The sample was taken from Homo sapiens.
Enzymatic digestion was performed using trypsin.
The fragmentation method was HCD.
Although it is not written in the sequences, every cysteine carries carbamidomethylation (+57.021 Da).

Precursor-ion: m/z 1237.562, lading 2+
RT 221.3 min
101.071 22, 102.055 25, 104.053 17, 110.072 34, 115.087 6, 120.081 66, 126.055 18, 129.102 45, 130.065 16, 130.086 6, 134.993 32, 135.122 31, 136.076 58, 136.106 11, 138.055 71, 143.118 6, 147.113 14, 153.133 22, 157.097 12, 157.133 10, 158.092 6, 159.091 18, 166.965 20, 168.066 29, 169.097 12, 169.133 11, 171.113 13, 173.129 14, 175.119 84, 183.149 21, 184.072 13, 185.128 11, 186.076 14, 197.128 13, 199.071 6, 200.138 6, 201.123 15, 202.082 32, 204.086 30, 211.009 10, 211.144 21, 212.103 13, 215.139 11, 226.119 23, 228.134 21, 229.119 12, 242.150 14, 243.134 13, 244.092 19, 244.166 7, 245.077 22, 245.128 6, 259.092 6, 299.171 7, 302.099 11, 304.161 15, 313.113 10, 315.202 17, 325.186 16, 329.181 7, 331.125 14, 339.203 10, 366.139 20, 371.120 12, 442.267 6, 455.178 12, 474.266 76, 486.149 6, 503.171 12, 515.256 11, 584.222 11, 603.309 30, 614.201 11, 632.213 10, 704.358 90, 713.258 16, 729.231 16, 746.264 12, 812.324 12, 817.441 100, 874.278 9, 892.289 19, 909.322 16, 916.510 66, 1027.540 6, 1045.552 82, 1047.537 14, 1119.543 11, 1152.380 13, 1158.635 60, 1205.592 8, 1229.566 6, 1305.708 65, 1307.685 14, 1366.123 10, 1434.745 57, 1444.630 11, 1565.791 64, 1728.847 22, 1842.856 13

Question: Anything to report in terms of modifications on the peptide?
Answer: None.

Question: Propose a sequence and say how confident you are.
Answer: NSEGDENYMEFLEVLTEGLER 90%

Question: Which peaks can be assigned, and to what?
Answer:
ion	m/z
imm. E	102.055
imm. M	104.053
imm. F	120.081
imm. Y	136.076
int(GL-CO)	143.118
y1-NH3	158.092
int(GL)	171.113
y1	175.119
b2-H2O	184.072
int(LT-H2O)	197.128
int(EV-CO)	201.123
b2	202.082
int(LT)	215.139
int(EV)	229.119
int(LE)	243.134
int(EN)	244.092
int(DE)	245.077
int(EGD)	302.099
y2	304.161
b3-H2O	313.113
b3	331.125
b4-NH3	371.120
y4	474.266
b5-NH3	486.149
b5	503.171
y5	603.309
b6-H2O	614.201
b6	632.213
y6	704.358
b7-NH3	729.231
b7	746.264
y7	817.441
b8-NH3	892.289
b8	909.322
y8	916.510
y9-H2O	1027.540
y9	1045.552
b10-NH3	1152.380
y10	1158.635
y11	1305.708
y12	1434.745
y13	1565.791
y14	1728.847